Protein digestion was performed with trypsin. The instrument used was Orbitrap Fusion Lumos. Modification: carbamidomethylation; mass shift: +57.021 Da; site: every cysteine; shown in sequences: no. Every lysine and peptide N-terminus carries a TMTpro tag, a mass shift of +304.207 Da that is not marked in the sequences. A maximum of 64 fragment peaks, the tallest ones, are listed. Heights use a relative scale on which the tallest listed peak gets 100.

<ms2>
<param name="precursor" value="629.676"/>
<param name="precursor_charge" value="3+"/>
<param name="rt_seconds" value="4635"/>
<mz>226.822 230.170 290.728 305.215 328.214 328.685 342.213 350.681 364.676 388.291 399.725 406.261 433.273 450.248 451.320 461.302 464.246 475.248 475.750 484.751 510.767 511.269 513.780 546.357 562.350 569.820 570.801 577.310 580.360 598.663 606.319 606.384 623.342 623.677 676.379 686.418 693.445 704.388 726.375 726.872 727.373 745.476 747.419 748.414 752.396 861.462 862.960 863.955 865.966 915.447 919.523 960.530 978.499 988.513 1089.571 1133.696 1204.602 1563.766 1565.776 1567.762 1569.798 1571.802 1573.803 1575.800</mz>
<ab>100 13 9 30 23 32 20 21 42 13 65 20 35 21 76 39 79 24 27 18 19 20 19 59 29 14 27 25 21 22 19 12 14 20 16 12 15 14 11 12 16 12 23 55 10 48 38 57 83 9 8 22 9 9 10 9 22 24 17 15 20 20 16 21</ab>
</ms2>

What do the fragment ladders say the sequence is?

The uncharged mass of the precursor at m/z 629.676 (3+) is 1886.006 Da.

y ions read from the C-terminal end; the starting point is water plus a proton (19.018):
y 577.310: +558.292 = a gap, left open
y 676.379: +99.069 = V
y 747.419: +71.040 = A
y 861.462: +114.043 = N
y 960.530: +99.068 = V
y 1089.571: +129.041 = E
y 1204.602: +115.031 = D
Interval from the last y ion to the full peptide (MH+): 682.41 = a gap, left open

b ladder (N-terminus first), start = proton (1.007):
b1 433.273: +432.266 = Q with the terminal +304.21
b2 546.357: +113.084 = L/I

Given the precursor mass, the b ion at 546.357 and the y ion at 1204.602 break bonds that are 137.06 apart: H

Result: QLHDEVNAV<gap 558.292>, incomplete where a mass is shown. L = Leu or Ile.

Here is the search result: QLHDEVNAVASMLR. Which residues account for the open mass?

558.292 = ASMLR (calculated 558.295)
Total: 1886.000 Da calculated, 1886.006 Da from the precursor.

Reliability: 99%
Peaks accounted for: 305.215 is tag ion, 342.213 is b3++, 399.725 is b4++, 433.273 is b1+, 464.246 is b5++, 513.780 is b6++, 546.357 is b2+, 570.801 is b7++, 577.310 is y5+, 606.319 is b8++, 676.379 is y6+, 726.375 is b11-NH3++, 726.872 is b11-NH3++ 13C, 727.373 is b11-NH3++ 13C2, 747.419 is y7+, 861.462 is y8+, 960.530 is y9+, 1089.571 is y10+, 1204.602 is y11+